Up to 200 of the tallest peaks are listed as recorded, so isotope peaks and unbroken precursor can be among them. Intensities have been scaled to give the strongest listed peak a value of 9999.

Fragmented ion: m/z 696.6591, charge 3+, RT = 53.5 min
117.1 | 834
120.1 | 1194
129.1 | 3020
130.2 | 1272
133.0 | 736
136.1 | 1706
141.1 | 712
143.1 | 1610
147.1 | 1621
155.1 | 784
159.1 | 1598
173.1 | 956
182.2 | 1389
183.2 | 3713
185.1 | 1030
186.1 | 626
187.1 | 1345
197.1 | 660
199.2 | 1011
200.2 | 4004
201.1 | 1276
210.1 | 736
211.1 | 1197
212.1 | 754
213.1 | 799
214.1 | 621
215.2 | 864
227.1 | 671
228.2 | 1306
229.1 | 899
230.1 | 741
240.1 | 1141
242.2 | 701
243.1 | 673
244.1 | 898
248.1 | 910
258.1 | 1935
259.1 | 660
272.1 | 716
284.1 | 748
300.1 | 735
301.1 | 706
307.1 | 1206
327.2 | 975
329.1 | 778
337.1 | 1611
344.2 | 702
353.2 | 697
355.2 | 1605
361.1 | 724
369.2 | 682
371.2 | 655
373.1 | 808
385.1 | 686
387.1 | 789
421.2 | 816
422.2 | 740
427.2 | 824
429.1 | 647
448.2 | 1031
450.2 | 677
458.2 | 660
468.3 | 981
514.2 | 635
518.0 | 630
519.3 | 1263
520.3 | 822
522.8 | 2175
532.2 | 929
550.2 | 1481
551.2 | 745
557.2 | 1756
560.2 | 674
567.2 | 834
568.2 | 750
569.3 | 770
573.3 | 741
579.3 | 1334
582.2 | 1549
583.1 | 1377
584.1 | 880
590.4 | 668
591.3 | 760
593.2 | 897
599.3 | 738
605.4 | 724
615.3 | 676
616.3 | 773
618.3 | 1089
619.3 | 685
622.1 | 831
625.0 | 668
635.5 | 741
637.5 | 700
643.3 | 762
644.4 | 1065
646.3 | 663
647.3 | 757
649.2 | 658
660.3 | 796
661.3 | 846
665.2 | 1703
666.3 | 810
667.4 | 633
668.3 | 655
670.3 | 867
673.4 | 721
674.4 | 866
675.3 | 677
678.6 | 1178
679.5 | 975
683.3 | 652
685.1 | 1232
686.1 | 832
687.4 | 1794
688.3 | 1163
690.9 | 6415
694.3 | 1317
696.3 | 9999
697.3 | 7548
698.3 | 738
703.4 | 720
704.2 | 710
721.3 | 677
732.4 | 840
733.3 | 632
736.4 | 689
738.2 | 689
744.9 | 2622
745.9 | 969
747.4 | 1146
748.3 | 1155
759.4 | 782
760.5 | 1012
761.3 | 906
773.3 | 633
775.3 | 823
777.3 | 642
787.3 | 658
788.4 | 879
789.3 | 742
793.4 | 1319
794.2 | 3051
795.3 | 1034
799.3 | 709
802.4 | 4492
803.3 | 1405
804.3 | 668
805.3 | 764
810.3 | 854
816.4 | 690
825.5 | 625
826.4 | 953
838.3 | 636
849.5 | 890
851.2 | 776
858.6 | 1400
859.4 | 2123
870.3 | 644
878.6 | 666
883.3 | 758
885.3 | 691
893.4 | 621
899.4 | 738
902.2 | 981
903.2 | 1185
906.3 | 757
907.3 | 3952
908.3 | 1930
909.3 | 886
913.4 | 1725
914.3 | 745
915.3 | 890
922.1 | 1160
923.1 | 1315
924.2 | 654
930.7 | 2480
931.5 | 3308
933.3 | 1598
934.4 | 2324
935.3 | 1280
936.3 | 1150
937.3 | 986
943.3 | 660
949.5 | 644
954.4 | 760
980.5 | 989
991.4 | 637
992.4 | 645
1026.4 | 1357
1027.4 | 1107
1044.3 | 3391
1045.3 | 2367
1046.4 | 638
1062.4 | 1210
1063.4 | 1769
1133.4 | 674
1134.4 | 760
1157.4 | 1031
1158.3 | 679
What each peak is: y1-H2O 129.1, y1 147.1, a2 200.2, b2 228.2, y2 307.1, y3 421.2, b10++ 522.8, y4 550.2, b6-H2O or b11-H2O++ 582.2, y5 665.2, y5 iso1 666.3, precursor-H2O+++ 690.9, y12++ 744.9, y6 794.2, y6 iso1 795.3, b8 or y13++ 802.4, y14++ 859.4, y7 907.3, y7 iso1 908.3, y16++ 930.7, y8 1044.3, y8 iso1 1045.3, y9 1157.4, y9 iso1 1158.3
Assignment: QVGSLDTTELHLEDENC[Carbamidomethyl]K, probability 0.99
Theoretical neutral mass: 2086.9477 Da
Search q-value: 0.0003
Protein match: ZP domain-containing protein (A0A913XQT1)
Position in protein: 39-56
Taxon: Exaiptasia diaphana
Observed mass: 2086.955 Da

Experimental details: The origin of the sample is Exaiptasia diaphana. Conditions of this sample: material: host tissue fraction (symbionts removed). Enzyme used for proteolysis: trypsin. Spectra from Orbitrap Fusion Lumos, fragmentation method HCD. MS2 resolution: low (0.5 m/z tolerance).